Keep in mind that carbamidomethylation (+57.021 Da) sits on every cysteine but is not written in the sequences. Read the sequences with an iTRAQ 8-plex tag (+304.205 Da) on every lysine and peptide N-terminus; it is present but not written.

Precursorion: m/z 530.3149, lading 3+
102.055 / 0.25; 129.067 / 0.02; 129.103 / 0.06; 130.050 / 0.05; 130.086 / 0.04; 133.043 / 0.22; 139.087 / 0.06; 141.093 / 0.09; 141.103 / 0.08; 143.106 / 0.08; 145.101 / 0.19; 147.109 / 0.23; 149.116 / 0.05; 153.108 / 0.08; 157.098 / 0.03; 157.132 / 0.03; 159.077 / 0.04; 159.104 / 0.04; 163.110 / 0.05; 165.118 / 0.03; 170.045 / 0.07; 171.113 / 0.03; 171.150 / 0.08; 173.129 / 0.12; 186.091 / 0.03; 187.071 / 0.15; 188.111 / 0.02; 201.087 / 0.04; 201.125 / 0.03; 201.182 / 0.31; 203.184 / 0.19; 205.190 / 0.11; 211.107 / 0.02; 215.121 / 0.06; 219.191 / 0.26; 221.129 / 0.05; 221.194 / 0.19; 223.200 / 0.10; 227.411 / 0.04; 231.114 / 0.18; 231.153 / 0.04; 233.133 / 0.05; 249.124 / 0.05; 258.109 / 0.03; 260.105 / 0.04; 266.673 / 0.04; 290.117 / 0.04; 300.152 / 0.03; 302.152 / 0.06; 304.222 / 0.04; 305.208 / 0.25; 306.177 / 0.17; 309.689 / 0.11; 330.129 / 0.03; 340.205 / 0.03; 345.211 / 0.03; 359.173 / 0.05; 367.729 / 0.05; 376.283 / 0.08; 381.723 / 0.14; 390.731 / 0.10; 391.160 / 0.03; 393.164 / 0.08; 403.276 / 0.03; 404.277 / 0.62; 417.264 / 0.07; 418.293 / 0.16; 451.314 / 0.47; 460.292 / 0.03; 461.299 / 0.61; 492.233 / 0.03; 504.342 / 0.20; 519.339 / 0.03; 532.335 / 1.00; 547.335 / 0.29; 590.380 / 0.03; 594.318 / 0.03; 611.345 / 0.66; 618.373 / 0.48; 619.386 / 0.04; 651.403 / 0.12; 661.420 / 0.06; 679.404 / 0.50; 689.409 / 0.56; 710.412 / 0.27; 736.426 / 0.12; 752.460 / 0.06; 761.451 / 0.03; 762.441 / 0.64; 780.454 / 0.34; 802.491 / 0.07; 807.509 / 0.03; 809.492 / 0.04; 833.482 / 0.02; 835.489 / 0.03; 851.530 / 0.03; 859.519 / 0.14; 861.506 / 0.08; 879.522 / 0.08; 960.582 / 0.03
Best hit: VGAFTVVCK
Conf.: 0.99
Next best: -
PTMs: only the fixed ones; Formula: C58[13C]14H121N17[15N]2O18S; Theoretical neutral mass: 1587.9268 Da; Mass error: -2.5 ppm; Intensity explained: 49%; Bond coverage: 8 of 8; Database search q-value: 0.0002; Neutral mass: 1587.923 Da; Stretches of unproven order: none
Peak identities:
- C(cam) immonium, 133.043
- FT-CO internal, 221.129
- FT internal, 249.124
- VC internal, 260.105
- tag ion, 305.208
- y2^2+, 306.177
- VVC internal, 359.173
- a1, 376.283
- b1, 404.277
- y1, 451.314
- b2, 461.299
- a3, 504.342
- b3, 532.335
- y2-NH3, 594.318
- y2, 611.345
- b4, 679.404
- y3, 710.412
- a5, 752.460
- b5-H2O, 762.441
- b5, 780.454
- b6-H2O, 861.506
- b6, 879.522
- b7-H2O, 960.582

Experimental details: The biological source of the sample is Capra hircus. Recorded for this sample: strain: Anhui white goat; material: ovary; itraq mix: prepubertal and pubertal ovaries. Digestion of the proteins employed trypsin. Source instrument: Q Exactive HF.